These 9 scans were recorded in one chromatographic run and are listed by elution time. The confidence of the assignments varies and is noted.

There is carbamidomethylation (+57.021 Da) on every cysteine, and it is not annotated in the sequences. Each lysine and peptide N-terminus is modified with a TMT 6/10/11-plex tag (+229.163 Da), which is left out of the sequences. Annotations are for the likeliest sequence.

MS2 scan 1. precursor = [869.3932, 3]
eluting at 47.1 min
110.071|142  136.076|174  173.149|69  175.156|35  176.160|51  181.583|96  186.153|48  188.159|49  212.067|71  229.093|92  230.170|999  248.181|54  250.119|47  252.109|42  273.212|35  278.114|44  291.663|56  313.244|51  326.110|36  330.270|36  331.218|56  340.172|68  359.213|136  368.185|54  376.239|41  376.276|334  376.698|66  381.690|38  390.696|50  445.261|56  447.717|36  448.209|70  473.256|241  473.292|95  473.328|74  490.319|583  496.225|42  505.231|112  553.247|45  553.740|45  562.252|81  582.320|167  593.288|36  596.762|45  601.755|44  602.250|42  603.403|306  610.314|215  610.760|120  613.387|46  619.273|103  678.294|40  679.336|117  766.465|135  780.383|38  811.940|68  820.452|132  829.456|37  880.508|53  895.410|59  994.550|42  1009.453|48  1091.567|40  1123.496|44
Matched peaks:
* 376.276 = y_1 +K
* 490.319 = y_2 +N
* 603.403 = y_3 +I
* 766.465 = y_4 +Y
* 880.508 = y_5 +N
* 994.550 = y_6 +N
* 359.213 = b_1 +E
* 473.256 = b_2 +N
* 610.314 = b_3 +H
* 473.292 = y_2-17
* 1091.567 = y_7-17
* 593.288 = b_3-17
* 679.336 = b_4-18
* 340.172 = b_4-18^2+
* 780.383 = b_5-98
* 390.696 = b_5-98^2+
* 895.410 = b_6-98
* 448.209 = b_6-98^2+
* 1009.453 = b_7-98
* 505.231 = b_7-98^2+
* 1123.496 = b_8-98
* 562.252 = b_8-98^2+
* 619.273 = b_9-98^2+
* 331.218 = a_1
* 445.261 = a_2
* 582.320 = a_3
* 229.093 = int(NN)
* 250.119 = int(NY-28)
* 252.109 = int(NH)
* 278.114 = int(NY)
* 110.071 = imm(H)
* 136.076 = imm(Y)
* 230.170 = tag ion
Shortlist: {"ENHST[Phospho]N[Deamidated]NNNYNNNYINK": "85%", "ENHST[Phospho]NN[Deamidated]NNYNNNYINK": "5%"}
Theoretical neutral mass: 2605.1600 Da
Mass error: -0.9 ppm
Cleavages seen: 9 of 16
Order not shown by the fragments: S4-N11

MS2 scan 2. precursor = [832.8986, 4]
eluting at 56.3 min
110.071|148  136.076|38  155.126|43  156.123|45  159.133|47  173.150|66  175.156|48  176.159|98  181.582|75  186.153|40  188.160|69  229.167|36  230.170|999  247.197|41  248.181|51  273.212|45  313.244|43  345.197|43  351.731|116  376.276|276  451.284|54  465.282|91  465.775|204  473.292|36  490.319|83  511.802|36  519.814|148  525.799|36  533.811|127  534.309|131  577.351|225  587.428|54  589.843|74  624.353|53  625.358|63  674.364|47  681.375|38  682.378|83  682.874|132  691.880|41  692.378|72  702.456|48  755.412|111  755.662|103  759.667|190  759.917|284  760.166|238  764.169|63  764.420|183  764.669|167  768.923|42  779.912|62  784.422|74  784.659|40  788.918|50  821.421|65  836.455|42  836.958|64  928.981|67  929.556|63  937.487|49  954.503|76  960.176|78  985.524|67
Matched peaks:
* 376.276 = y_1 +K
* 490.319 = y_2 +N
* 577.351 = y_3 +S
* 692.378 = y_4 +D
* 821.421 = y_5 +E
* 589.843 = y_6^2+ +K
* 587.428 = b_1 +K
* 929.556 = b_4 +NNN
* 465.282 = b_4^2+
* 533.811 = b_5^2+ +H
* 473.292 = y_2-17
* 674.364 = y_4-18
* 624.353 = y_7-98^2+
* 681.375 = y_8-98^2+
* 682.378 = b_8-98^2+
* 110.071 = imm(H)
* 230.170 = tag ion
* 534.309 = b_5^2+ 13C
* 682.874 = b_8-98^2+ 13C
Shortlist: {"KNNNHLS[Phospho]DIS[Phospho]QNS[Phospho]KEDSNK": "95%"}
Theoretical neutral mass: 3327.5710 Da
Mass error: -1.7 ppm
Cleavages seen: 9 of 18
Order not shown by the fragments: L6-S13

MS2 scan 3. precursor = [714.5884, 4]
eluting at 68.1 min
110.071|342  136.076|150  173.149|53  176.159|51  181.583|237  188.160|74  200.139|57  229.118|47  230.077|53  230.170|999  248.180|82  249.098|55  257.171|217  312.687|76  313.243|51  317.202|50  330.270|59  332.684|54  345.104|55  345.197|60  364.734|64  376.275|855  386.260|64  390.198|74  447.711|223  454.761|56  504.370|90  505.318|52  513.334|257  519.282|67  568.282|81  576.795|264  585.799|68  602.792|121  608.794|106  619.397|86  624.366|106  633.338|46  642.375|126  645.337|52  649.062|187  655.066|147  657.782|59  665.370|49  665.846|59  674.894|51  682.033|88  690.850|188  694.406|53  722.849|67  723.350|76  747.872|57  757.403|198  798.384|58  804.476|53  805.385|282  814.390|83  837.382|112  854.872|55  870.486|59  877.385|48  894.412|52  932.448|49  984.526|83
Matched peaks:
* 376.275 = y_1 +K
* 513.334 = y_2 +H
* 257.171 = y_2^2+
* 642.375 = y_3 +E
* 757.403 = y_4 +D
* 870.486 = y_5 +L
* 984.526 = y_6 +N
* 657.782 = b_8^2+
* 624.366 = y_3-18
* 312.687 = y_3-18^2+
* 608.794 = b_8-98^2+
* 722.849 = b_10-98^2+
* 837.382 = b_12-98^2+
* 345.104 = int(DND)
* 110.071 = imm(H)
* 230.170 = tag ion
* 723.350 = b_10-98^2+ 13C
Shortlist: {"M[Oxidation]RLEQS[Phospho]EDLDNDVNLDEHK via the M+1 peak": "98%"}
Theoretical neutral mass: 2853.3258 Da
Cleavages seen: 7 of 18
Order not shown by the fragments: M1-D8, L9-V13

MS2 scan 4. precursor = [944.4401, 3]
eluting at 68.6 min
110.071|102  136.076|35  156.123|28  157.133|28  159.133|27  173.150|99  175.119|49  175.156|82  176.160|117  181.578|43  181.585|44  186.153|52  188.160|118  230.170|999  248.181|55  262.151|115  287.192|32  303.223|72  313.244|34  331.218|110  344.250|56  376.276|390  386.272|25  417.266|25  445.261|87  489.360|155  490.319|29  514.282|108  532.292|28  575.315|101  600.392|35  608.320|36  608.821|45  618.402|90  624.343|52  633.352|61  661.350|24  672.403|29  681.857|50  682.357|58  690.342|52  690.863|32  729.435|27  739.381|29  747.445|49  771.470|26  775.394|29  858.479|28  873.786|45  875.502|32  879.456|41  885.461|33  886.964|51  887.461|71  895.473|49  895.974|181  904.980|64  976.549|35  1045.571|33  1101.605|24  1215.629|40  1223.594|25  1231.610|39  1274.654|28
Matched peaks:
* 376.276 = y_1 +K
* 489.360 = y_2 +I
* 618.402 = y_3 +E
* 747.445 = y_4 +E
* 875.502 = y_5 +Q
* 331.218 = b_1 +T
* 445.261 = b_2 +N
* 532.292 = b_3 +S
* 633.352 = b_7^2+
* 690.863 = b_8^2+ +D
* 600.392 = y_3-18
* 729.435 = y_4-18
* 858.479 = y_5-17
* 514.282 = b_3-18
* 661.350 = b_4-18
* 775.394 = b_5-18
* 624.343 = b_7-18^2+
* 681.857 = b_8-18^2+
* 303.223 = a_1
* 417.266 = a_2
* 230.170 = tag ion
* 682.357 = b_8-18^2+ 13C
Shortlist: {"TNSFNKN[Deamidated]DNNS[Phospho]T[Phospho]QEEIK": "55%", "TNS[Phospho]FNKNDNNS[Phospho]TQEEIK via the M+1 peak": "15%", "TNSFN[Deamidated]KNDNNS[Phospho]T[Phospho]QEEIK": "10%"}

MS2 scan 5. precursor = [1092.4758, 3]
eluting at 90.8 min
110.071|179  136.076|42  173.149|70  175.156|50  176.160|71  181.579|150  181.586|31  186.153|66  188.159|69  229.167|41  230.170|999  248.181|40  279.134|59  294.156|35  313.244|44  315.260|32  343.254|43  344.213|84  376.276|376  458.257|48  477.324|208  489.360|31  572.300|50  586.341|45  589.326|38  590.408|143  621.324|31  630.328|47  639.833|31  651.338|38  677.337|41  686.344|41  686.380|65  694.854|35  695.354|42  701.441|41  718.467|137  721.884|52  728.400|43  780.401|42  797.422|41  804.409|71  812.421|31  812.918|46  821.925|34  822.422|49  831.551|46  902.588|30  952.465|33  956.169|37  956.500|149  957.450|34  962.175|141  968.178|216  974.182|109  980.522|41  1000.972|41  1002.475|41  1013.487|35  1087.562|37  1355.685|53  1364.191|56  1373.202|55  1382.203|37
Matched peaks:
* 376.276 = y_1 +K
* 477.324 = y_2 +T
* 590.408 = y_3 +L
* 718.467 = y_4 +Q
* 831.551 = y_5 +I
* 902.588 = y_6 +A
* 344.213 = b_1 +N
* 458.257 = b_2 +N
* 572.300 = b_3 +N
* 728.400 = b_4 +R
* 701.441 = y_4-17
* 797.422 = b_5-98
* 651.338 = b_9-98^2+
* 230.170 = tag ion
Shortlist: {"NNNRS[Phospho]FSNRS[Phospho]VAT[Phospho]CES[Phospho]AIQLTK": "50%", "NNNRSFS[Phospho]NRS[Phospho]VAT[Phospho]CES[Phospho]AIQLTK": "15%", "NNNRS[Phospho]FS[Phospho]NRS[Phospho]VATCES[Phospho]AIQLTK": "10%", "NNNRS[Phospho]FS[Phospho]NRS[Phospho]VAT[Phospho]CESAIQLTK": "10%"}
The site of the modification is ambiguous.

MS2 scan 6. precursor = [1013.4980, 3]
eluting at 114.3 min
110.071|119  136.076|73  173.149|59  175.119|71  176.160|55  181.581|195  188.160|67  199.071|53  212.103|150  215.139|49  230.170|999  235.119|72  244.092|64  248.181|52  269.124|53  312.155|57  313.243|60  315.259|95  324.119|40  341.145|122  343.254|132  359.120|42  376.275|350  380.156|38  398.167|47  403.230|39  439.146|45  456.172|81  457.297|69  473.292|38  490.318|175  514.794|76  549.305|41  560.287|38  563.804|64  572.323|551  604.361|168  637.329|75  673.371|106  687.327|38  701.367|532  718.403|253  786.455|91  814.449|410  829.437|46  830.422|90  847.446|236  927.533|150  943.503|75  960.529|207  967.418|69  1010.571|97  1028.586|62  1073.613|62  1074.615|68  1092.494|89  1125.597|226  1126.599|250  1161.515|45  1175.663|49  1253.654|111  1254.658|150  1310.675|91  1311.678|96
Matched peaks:
* 376.275 = y_1 +K
* 490.318 = y_2 +N
* 604.361 = y_3 +N
* 718.403 = y_4 +N
* 847.446 = y_5 +E
* 960.529 = y_6 +L
* 1073.613 = y_7 +L
* 343.254 = b_1 +I
* 457.297 = b_2 +N
* 572.323 = b_3 +D
* 701.367 = b_4 +E
* 814.449 = b_5 +L
* 927.533 = b_6 +L
* 1028.586 = b_7 +T
* 473.292 = y_2-17
* 829.437 = y_5-18
* 830.422 = y_5-17
* 943.503 = y_6-17
* 1010.571 = b_7-18
* 1125.597 = b_8-18
* 1253.654 = b_9-18
* 1310.675 = b_10-18
* 315.259 = a_1
* 673.371 = a_4
* 786.455 = a_5
* 212.103 = int(PN)
* 215.139 = int(LT)
* 244.092 = int(DQ)
* 269.124 = int(GPN)
* 341.145 = int(PNE)
* 359.120 = int(NDE)
* 398.167 = int(DQGP)
* 456.172 = int(PNED)
* 230.170 = tag ion
* 1074.615 = y_7 13C
* 1126.599 = b_8-18 13C
* 1254.658 = b_9-18 13C
* 1311.678 = b_10-18 13C
Shortlist: {"INDELLTDQGPNEDT[Phospho]LLENNNK via the M+1 peak": "65%", "INDELLT[Phospho]DQGPNEDTLLENNNK via the M+1 peak": "30%"}
The site of the modification is ambiguous.

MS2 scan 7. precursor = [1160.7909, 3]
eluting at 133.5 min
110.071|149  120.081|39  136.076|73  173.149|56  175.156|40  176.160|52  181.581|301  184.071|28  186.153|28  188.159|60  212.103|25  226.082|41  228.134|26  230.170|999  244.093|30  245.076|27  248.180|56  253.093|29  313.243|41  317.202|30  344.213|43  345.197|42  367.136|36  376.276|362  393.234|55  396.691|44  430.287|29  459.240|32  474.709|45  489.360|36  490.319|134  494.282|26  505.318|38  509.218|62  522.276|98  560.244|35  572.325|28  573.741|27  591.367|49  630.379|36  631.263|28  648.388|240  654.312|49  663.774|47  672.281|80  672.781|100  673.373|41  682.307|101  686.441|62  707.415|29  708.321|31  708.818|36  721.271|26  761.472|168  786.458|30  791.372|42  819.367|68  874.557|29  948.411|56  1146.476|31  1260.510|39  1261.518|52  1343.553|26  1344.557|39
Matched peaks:
* 376.276 = y_1 +K
* 490.319 = y_2 +N
* 591.367 = y_3 +T
* 648.388 = y_4 +G
* 761.472 = y_5 +I
* 874.557 = y_6 +I
* 393.234 = b_1 +Y
* 522.276 = b_2 +E
* 682.307 = b_3 +C
* 819.367 = b_4 +H
* 948.411 = b_5 +E
* 474.709 = b_5^2+
* 630.379 = y_4-18
* 509.218 = b_6-98^2+
* 1146.476 = b_7-98
* 573.741 = b_7-98^2+
* 1260.510 = b_8-98
* 721.271 = b_9-98^2+
* 494.282 = a_2
* 654.312 = a_3
* 791.372 = a_4
* 110.071 = imm(H)
* 136.076 = imm(Y)
* 230.170 = tag ion
* 1261.518 = b_8-98 13C
Shortlist: {"YECHES[Phospho]ENT[Phospho]VS[Phospho]S[Phospho]NNYENIIGTNK": "35%", "YECHES[Phospho]ENT[Phospho]VSS[Phospho]NNY[Phospho]ENIIGTNK": "35%", "YECHES[Phospho]ENT[Phospho]VS[Phospho]SNNY[Phospho]ENIIGTNK": "25%"}
The site of the modification is ambiguous.

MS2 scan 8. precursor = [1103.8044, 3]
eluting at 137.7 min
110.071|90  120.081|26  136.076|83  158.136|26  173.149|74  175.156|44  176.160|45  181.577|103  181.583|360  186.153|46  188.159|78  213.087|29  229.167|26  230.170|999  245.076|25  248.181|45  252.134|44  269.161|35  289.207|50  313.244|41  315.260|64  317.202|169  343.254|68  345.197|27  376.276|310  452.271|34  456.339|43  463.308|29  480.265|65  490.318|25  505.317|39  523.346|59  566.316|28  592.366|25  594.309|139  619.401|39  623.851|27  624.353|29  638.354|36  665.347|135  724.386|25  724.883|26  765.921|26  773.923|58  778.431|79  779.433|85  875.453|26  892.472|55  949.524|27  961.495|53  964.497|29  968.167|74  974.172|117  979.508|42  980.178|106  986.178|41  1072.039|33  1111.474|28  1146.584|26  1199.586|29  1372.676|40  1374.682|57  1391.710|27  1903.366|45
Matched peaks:
* 376.276 = y_1 +K
* 523.346 = y_2 +F
* 317.202 = b_1 +S
* 480.265 = b_2 +Y
* 594.309 = b_3 +N
* 665.347 = b_4 +A
* 778.431 = b_5 +L
* 892.472 = b_6 +N
* 979.508 = b_7 +S
* 592.366 = y_3-98
* 875.453 = b_6-17
* 961.495 = b_7-18
* 289.207 = a_1
* 452.271 = a_2
* 566.316 = a_3
* 120.081 = imm(F)
* 136.076 = imm(Y)
* 230.170 = tag ion
Shortlist: {"SYNALNSLNS[Phospho]DVS[Phospho]NNSIS[Phospho]RNS[Phospho]FK": "20%", "SYNALNSLNS[Phospho]DVSNNS[Phospho]IS[Phospho]RNS[Phospho]FK": "20%", "SYNALNSLNS[Phospho]DVS[Phospho]NNS[Phospho]ISRNS[Phospho]FK": "15%", "SYNALNSLNSDVS[Phospho]NNS[Phospho]IS[Phospho]RNS[Phospho]FK": "10%"}
The site of the modification is ambiguous.

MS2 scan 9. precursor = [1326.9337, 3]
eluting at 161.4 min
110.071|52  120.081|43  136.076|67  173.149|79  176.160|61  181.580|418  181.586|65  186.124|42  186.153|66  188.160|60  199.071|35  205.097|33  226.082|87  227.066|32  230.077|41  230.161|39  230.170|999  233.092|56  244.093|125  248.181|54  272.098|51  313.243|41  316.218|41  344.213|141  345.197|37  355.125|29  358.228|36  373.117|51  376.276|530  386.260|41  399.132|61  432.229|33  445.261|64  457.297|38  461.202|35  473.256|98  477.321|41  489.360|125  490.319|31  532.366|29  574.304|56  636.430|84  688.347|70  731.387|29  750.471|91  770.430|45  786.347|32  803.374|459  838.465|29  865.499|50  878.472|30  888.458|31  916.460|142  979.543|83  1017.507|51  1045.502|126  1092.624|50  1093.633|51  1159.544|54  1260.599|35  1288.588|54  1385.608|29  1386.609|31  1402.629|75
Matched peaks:
* 376.276 = y_1 +K
* 489.360 = y_2 +I
* 636.430 = y_3 +F
* 750.471 = y_4 +N
* 865.499 = y_5 +D
* 979.543 = y_6 +N
* 1092.624 = y_7 +L
* 344.213 = b_1 +N
* 473.256 = b_2 +E
* 574.304 = b_3 +T
* 688.347 = b_4 +N
* 803.374 = b_5 +D
* 916.460 = b_6 +L
* 1045.502 = b_7 +E
* 1159.544 = b_8 +N
* 1288.588 = b_9 +E
* 1402.629 = b_10 +N
* 786.347 = b_5-17
* 1385.608 = b_10-17
* 316.218 = a_1
* 445.261 = a_2
* 888.458 = a_6
* 1017.507 = a_7
* 1260.599 = a_9
* 226.082 = int(EN-18)
* 230.077 = int(ND)
* 244.093 = int(EN)
* 120.081 = imm(F)
* 136.076 = imm(Y)
* 230.170 = tag ion
* 1093.633 = y_7 13C
* 1386.609 = b_10-17 13C
Shortlist: {"NETNDLENENVVTS[Phospho]MDVS[Phospho]YENVLNDNFIK via the M+1 peak": "25%", "NETNDLENENVVT[Phospho]SMDVS[Phospho]YENVLNDNFIK via the M+1 peak": "15%", "NETNDLENENVVTSMDVS[Phospho]Y[Phospho]ENVLNDNFIK via the M+1 peak": "15%", "NETNDLENENVVTS[Phospho]MDVSY[Phospho]ENVLNDNFIK via the M+1 peak": "15%"}
The site of the modification is ambiguous.

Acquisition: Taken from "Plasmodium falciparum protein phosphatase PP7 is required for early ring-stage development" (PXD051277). The sample was obtained from Plasmodium falciparum 3D7. Sample conditions: strain: 3D7 DiCre PP7-HA:loxP; material: schizonts (saponin-lysed parasite pellet); medium: RPMI 1640 with Albumax II in human erythrocytes; extract: SMOAC phosphopeptide enrichment, basic reversed-phase fractionation; tmt channels: vehicle (DMSO) vs rapamycin-induced PP7 disruption, 5 each; fraction: fraction 4. Digestion: trypsin. Precursors were fragmented using HCD; instrument: Orbitrap Eclipse.